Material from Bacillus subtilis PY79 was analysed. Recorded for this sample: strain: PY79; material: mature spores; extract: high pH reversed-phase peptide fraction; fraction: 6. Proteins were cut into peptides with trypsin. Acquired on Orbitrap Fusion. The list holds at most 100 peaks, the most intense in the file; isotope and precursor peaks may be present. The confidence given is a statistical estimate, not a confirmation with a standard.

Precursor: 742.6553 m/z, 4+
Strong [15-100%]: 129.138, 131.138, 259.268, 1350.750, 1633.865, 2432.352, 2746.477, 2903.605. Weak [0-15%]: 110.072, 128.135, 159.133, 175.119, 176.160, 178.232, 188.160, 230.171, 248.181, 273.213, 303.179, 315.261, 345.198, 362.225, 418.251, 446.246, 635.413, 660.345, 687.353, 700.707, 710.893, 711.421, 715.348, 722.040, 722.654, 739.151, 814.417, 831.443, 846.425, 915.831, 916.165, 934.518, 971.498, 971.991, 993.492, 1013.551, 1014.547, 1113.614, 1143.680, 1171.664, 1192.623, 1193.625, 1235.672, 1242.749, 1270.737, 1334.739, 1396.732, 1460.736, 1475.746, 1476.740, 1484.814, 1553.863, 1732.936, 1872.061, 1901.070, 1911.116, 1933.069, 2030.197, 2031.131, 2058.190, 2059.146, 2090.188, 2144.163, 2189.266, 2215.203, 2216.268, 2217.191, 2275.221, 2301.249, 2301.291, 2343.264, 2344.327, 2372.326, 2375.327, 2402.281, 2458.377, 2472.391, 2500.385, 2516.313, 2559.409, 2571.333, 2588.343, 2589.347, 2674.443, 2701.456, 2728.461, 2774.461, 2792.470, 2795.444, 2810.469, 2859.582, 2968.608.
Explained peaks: {"175.119": "y(1) +R", "303.179": "y(2) +Q", "660.345": "y(6)", "846.425": "y(7) +W", "993.492": "y(8) +F", "1350.750": "y(9) +K(+229.16)", "1633.865": "y(12) +PAD", "1732.936": "y(13) +V", "2090.188": "y(14) +K(+229.16)", "2189.266": "y(15) +V", "2375.327": "y(17) +GE", "345.198": "b(1) +(+229.16)-D", "446.246": "b(2) +T", "1235.672": "b(7)", "1334.739": "b(8) +V", "2301.291": "y(16)-NH3", "2458.377": "y(18)-CH4SO", "2559.409": "y(19)-CH4SO", "715.348": "b(5)-CH4SO", "814.417": "b(6)-CH4SO", "1270.737": "b(8)-CH4SO", "1484.814": "b(10)-H2O", "1553.863": "b(11)-CH4SO", "1911.116": "b(12)-CH4SO", "2058.190": "b(13)-CH4SO", "2372.326": "b(16)-CH4SO", "2500.385": "b(17)-CH4SO", "418.251": "a(2)", "230.171": "whole tag", "128.135": "reporter", "129.138": "reporter", "131.138": "reporter"}
Leading candidate: (+229.16)-DTM(+15.99)GEVK(+229.16)VPADK(+229.16)FWGAQTQR (prob. 0.99)
Modifications: a TMT 6/10/11-plex tag on the N-terminus, oxidation on M3, a TMT 6/10/11-plex tag on K7 and a TMT 6/10/11-plex tag on K12
Molecular formula: C123[13C]12H214N31[15N]3O38S
Precursor mass error: +1.0 ppm
Intensity explained: 33%
From protein: Fumarate hydratase class II (fumC, P07343)
Protein positions: 8-27
Species: Bacillus subtilis
Observed mass: 2966.592 Da
Residues whose order the peaks leave open: G4-E5, P9-D11, G15-T18